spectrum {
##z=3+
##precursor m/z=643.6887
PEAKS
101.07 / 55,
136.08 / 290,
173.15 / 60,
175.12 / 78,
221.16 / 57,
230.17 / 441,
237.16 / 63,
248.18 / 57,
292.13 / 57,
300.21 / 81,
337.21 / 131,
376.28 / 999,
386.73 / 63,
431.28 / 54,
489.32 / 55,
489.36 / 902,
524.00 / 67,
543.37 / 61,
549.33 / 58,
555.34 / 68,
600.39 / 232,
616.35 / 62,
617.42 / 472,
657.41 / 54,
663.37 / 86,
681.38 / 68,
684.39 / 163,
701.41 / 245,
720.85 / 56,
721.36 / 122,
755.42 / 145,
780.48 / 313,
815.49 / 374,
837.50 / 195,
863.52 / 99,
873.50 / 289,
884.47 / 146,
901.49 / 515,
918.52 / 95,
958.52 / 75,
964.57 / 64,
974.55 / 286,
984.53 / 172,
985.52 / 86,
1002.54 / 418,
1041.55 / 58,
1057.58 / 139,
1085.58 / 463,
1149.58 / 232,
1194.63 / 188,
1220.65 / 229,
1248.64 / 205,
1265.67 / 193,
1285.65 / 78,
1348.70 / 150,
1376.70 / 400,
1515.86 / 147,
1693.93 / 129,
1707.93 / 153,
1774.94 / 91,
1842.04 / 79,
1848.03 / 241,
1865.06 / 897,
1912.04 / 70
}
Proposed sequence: (+229.16)-SRVEAETM(+15.99)YQIK(+229.16) - very high
Mods: a TMT 6/10/11-plex tag on the N-terminus, oxidation on M8 and a TMT 6/10/11-plex tag on K12 | Formula: C78[13C]8H143N19[15N]2O26S | Theoretical neutral mass: 1928.0443 Da | Error: -0.0 ppm | Explained intensity: 63% | Bonds covered: 9 of 11 | Neutral mass: 1928.044 Da
Peak annotations:
- y1, 376.28
- y2, 489.36
- y3, 617.42
- y4, 780.48
- b2^2+, 237.16
- b4, 701.41
- b5^2+, 386.73
- b6, 901.49
- b7, 1002.54
- b8, 1149.58
- b10^2+, 720.85
- y3-NH3, 600.39
- y5-CH4SO, 863.52
- y6-CH4SO, 964.57
- b3-NH3, 555.34
- b4-NH3, 684.39
- b5-NH3, 755.42
- b6-NH3, 884.47
- b7-H2O, 984.53
- b7-NH3, 985.52
- b8-CH4SO, 1085.58
- b9-CH4SO, 1248.64
- b10-CH4SO, 1376.70
- a6, 873.50
- a7, 974.55
- internal YQ, 292.13
- imm(Q), 101.07
- imm(Y), 136.08
- intact tag, 230.17

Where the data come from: The biological material was derived from Canis lupus familiaris. Recorded for this sample: strain: MDCK-II. Proteins were cut into peptides with trypsin. Tandem mass spectra were obtained on Orbitrap Fusion Lumos.